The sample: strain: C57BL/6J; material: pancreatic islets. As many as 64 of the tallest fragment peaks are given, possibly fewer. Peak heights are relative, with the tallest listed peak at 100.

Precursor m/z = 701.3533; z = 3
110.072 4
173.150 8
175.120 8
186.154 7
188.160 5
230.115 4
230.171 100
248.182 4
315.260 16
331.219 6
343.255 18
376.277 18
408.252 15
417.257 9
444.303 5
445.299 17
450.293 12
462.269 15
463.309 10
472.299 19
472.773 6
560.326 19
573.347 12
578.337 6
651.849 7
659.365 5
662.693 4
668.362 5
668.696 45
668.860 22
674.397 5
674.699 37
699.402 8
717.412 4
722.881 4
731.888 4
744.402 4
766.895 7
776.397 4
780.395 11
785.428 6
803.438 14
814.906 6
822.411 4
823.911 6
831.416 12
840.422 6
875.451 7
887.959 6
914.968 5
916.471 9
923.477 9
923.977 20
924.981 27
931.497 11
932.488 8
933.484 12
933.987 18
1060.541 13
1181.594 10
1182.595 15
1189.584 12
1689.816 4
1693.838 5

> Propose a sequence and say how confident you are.
(tmt)-IETQ(deam)TQEEVRDS(ph)K(tmt) (98%)

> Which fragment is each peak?
230.17 cleaved tag | 315.26 a1 | 343.26 b1 | 376.28 y1 | 408.25 y5-H3PO4²⁺ | 444.30 a2 | 445.30 y2-H3PO4 | 472.30 b2 | 472.77 y6-H3PO4²⁺ | 560.33 y3-H3PO4 | 573.35 b3 | 651.85 y9-H3PO4²⁺ | 668.70 prec-H3PO4³⁺ | 722.88 b10²⁺ | 766.90 y11-H3PO4²⁺ | 780.40 b11²⁺ | 785.43 b5-H2O | 803.44 b5 | 814.91 b12-H3PO4²⁺ | 831.42 y12-H3PO4²⁺ | 931.50 b6 | 932.49 b6+i | 1060.54 b7 | 1189.58 b8

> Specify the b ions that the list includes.
b1, b2, b3, b5, b6, b7, b8, b10 and b11.

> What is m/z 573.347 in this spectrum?
What appears at m/z 573.347 is b3, namely the first 3 residues (IET), charge 1+.

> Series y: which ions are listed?
y1.